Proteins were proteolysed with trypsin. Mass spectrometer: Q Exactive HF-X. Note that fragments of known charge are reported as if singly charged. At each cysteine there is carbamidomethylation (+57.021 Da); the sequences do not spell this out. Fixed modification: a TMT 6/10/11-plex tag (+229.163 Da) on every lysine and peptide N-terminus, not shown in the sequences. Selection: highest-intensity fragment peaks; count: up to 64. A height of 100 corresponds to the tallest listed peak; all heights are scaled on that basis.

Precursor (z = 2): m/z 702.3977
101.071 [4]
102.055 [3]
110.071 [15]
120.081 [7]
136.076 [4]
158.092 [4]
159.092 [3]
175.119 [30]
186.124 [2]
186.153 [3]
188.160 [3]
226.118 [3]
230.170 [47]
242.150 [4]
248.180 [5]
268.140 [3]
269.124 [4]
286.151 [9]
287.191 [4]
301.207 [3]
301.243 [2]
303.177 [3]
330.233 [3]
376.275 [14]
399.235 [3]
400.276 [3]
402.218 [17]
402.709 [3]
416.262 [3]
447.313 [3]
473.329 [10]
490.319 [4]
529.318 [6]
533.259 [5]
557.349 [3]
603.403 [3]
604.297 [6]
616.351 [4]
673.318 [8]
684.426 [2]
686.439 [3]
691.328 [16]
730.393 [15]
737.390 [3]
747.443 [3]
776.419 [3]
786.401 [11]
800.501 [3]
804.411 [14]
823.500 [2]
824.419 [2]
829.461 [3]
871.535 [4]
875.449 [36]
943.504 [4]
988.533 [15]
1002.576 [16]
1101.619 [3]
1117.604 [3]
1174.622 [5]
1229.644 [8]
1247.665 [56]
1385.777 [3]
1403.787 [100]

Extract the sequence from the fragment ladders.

Precursor (2+) at m/z 702.3977: neutral mass 1402.781 Da.

y ions in order from the C-terminus, measured from water plus a proton (19.018):
y1 175.119: +156.101 = R
y2 303.177: +128.058 = Q
y3 416.262: +113.085 = L/I
y(n) 800.501: +384.239 = a gap that this step does not resolve
y(n) 871.535: +71.034 = A
y(n) 1002.576: +131.041 = M
y(n) 1117.604: +115.028 = D
Step from the last y ion to MH+: 286.18 = G with the terminal +229.16

b ladder as read from the N-terminus, with a proton (1.007) as the base:
b1 287.191: +286.184 = G with the terminal +229.16
b2 402.218: +115.027 = D
b3 533.259: +131.041 = M
b4 604.297: +71.038 = A
b5 691.328: +87.031 = S
b6 804.411: +113.083 = L/I
b7 875.449: +71.038 = A
b8 988.533: +113.084 = L/I
b9 1101.619: +113.086 = L/I
Final b -> MH+ less water: 284.16 = a gap that fits Q + R (order open)

The matched peptide reads GDMASLALLQR and has a calculated mass of 1402.781 Da. The ladders do not distinguish L from I.

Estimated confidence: 99%
Fragment annotation: {"prec": 1403.787, "intact tag": 230.170, "b7": 875.449, "y1": 175.119, "b2": 402.218, "b5": 691.328, "y9": 1002.576, "b8": 988.533, "b6": 804.411, "b6-18": 786.401, "y2-17": 286.151, "b5-18": 673.318, "b4": 604.297, "b3": 533.259, "y1-17": 158.092, "immonium Q": 101.071, "b1": 287.191, "y8": 871.535, "y2": 303.177, "y3-17": 399.235, "a6": 776.419, "y10": 1117.604, "y7": 800.501, "b9": 1101.619, "y3": 416.262}